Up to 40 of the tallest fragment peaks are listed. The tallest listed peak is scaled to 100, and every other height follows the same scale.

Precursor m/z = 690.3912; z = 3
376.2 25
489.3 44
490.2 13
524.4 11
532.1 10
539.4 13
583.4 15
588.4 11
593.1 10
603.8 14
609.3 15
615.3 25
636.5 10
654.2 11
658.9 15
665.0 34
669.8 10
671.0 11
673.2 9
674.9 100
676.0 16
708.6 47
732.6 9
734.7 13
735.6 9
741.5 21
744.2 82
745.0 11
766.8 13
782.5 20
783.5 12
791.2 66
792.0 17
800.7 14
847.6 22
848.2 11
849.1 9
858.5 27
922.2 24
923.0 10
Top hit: ILQDIASGSHPFSQVLK[TMT6plex]
Certainty: 99%
Error: -0.1 ppm | Share of listed intensity explained: 60% | Bonds covered: 11 of 16 | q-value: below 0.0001 | From protein: NADH-ubiquinone oxidoreductase 75 kDa subunit, mitochondrial (NDUFS1, P28331) | Location: 451-467 | Measured neutral mass: 2068.152 Da | Residues the ladder does not order: G8-S9, P11-Q14
Marked peaks:
744.2 → y12++
791.2 → b15++
708.6 → y11++
489.3 → y2
665.0 → y10++
858.5 → y14++
376.2 → y1
615.3 → y15+++
922.2 → y15++
847.6 → b16++
741.5 → b14++ or b7
583.4 → b5
800.7 → y13++
490.2 → y2 isotope
654.2 → b6
588.4 → y3
524.4 → y7++
593.1 → y8++
636.5 → y9++ or b6-H2O

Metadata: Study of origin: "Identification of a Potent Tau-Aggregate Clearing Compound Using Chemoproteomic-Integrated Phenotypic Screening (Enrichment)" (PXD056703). The specimen is from Homo sapiens. Sample conditions: strain: SH-SY5Y; material: cell lysate; extract: streptavidin enrichment of probe-labelled proteins. Digest: trypsin. Mass spectrometer Orbitrap Fusion Lumos, fragmentation CID. Expect fragment mass errors of up to 0.5 m/z.